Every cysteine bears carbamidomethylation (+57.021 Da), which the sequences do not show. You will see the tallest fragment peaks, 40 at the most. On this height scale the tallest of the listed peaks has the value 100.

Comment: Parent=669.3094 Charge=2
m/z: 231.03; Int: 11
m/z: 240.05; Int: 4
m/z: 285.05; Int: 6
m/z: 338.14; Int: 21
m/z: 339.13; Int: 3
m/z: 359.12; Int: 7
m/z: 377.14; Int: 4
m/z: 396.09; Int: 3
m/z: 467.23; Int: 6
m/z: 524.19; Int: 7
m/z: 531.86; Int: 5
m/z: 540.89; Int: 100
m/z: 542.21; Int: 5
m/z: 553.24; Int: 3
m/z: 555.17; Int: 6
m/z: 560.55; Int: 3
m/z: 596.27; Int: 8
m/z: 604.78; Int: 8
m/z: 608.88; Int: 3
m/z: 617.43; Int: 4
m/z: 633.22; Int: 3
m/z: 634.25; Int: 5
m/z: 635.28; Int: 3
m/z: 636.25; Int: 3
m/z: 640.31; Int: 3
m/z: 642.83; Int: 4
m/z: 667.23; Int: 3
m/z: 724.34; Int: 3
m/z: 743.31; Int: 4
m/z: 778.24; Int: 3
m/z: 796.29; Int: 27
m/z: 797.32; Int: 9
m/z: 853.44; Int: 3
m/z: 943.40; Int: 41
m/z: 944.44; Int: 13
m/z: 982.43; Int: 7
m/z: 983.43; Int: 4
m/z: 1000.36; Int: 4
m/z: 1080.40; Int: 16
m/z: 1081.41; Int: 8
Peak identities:
y2 +YR	338.14
y3 +E	467.23
y4 +E	596.27
y5 +A	667.23
y6 +E	796.29
y7 +F	943.40
y8 +H	1080.40
y8++	540.89
y9++ +K	604.78
b4	542.21
b8	1000.36
y6-H2O	778.24
b2-H2O	240.05
b3-H2O	377.14
b4-H2O	524.19
b6-H2O	724.34
b7-H2O	853.44
b8-H2O	982.43
y6 13C	797.32
y7 13C	944.44
y8 13C	1081.41
Call: EKHFEAEEYR
Chance of being right: 0.99
Calculated mass: 1336.6048 Da
Cleavages seen: 8 of 9
Protein match: Uncharacterized zinc transporter P8A3.03 (SPAP8A3.03, Q9UT11)
Organism: Schizosaccharomyces pombe
Observed mass: 1336.604 Da
Specificity: one end was not made by the enzyme
Order not fixed by the main ion series: Y9-R10

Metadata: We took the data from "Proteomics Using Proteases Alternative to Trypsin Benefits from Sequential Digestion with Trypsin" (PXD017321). The sample derives from Schizosaccharomyces pombe OY26. Sample conditions: strain: oy26; material: whole cell lysate; extract: in-gel digest with AspN. Cleaved with Asp-N. Measured on LTQ Orbitrap Elite (CID). Expect fragment mass errors of up to 0.5 m/z.